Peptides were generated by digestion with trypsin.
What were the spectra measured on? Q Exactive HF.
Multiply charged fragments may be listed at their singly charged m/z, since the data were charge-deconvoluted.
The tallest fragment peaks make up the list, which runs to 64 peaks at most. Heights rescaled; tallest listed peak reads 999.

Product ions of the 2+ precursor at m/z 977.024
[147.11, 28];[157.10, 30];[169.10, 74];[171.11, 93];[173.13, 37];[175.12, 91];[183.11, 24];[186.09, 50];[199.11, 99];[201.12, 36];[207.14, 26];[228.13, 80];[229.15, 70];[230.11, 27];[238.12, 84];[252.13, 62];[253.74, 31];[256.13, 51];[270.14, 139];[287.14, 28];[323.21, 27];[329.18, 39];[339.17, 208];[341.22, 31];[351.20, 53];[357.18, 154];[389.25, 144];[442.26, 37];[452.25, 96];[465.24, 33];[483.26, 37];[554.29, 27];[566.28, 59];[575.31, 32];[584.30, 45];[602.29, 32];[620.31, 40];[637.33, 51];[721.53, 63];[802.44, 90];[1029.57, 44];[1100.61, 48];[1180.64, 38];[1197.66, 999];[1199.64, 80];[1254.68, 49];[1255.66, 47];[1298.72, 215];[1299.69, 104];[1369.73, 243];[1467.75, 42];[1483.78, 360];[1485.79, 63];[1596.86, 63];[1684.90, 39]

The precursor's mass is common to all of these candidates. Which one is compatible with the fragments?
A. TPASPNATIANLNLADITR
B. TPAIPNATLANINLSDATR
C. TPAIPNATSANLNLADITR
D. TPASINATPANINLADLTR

TPASINATPANINLADLTR, candidate D.

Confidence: high
Explained peaks:
- 169.10: int. PA
- 171.11: a2
- 173.13: int. SI-CO
- 175.12: y1
- 183.11: int. SI-H2O
- 186.09: int. NA
- 199.11: b2
- 201.12: int. SI
- 228.13: int. IN
- 238.12: int. PAS-H2O
- 252.13: b3-H2O
- 256.13: int. PAS
- 270.14: b3
- 329.18: a4
- 339.17: b4-H2O
- 341.22: int. INL
- 357.18: b4
- 389.25: y3
- 452.25: b5-H2O
- 483.26: int. PASIN
- 554.29: int. PASINA
- 575.31: y5
- 584.30: b6
- 637.33: b7-H2O
- 802.44: y7
- 1029.57: y9
- 1100.61: y10
- 1180.64: y11-NH3
- 1197.66: y11
- 1298.72: y12
- 1369.73: y13
- 1483.78: y14
- 1596.86: y15